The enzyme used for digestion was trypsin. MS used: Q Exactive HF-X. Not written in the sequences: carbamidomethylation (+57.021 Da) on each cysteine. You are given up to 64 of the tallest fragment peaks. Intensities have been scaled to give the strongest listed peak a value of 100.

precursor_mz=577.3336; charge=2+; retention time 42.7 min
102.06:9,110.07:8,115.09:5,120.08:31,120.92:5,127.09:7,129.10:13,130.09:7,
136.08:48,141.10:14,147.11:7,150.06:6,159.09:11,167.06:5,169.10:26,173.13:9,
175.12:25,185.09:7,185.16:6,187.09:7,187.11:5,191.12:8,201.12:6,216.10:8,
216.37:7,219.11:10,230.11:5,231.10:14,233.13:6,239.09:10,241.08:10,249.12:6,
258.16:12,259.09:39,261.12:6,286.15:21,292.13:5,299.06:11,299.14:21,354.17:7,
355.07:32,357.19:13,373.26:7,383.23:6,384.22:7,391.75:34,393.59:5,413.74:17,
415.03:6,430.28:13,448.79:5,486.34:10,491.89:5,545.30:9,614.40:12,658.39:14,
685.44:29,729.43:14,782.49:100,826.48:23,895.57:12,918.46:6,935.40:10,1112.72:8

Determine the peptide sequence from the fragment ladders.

Precursor m/z = 577.3336, charge = 2+, neutral mass = 1152.653 Da.

y-ion ladder, read starting at the C-terminus, from H2O plus a proton (19.018):
y1 175.12: +156.10 = R
y3 373.26: +198.14 = maybe V + V
y4 486.34: +113.08 = L/I
y5 614.40: +128.06 = Q
y6 685.44: +71.04 = A
y7 782.49: +97.05 = P
y8 895.57: +113.08 = L/I
Beyond the last y ion, up to the whole peptide (MH+): 258.09 = maybe E + E

The steps fix <258.09>LPAQL<198.14>R, where a mass stands for residues that they leave open. I and L are not distinguished.

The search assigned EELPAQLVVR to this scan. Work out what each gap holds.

EE accounts for the 258.09 gap (calc. 258.085).
VV accounts for the 198.14 gap (calc. 198.137).
Its calculated mass is 1152.650 Da, and the precursor gives 1152.653.

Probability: 0.99
Ions assigned: {"a1": 102.06, "y1": 175.12, "a2": 231.10, "b2-H2O": 241.08, "b2": 259.09, "b3-H2O": 354.17, "y3": 373.26, "y7-NH3²⁺": 383.23, "y7²⁺": 391.75, "y4": 486.34, "y5": 614.40, "y6": 685.44, "y7": 782.49, "y8": 895.57}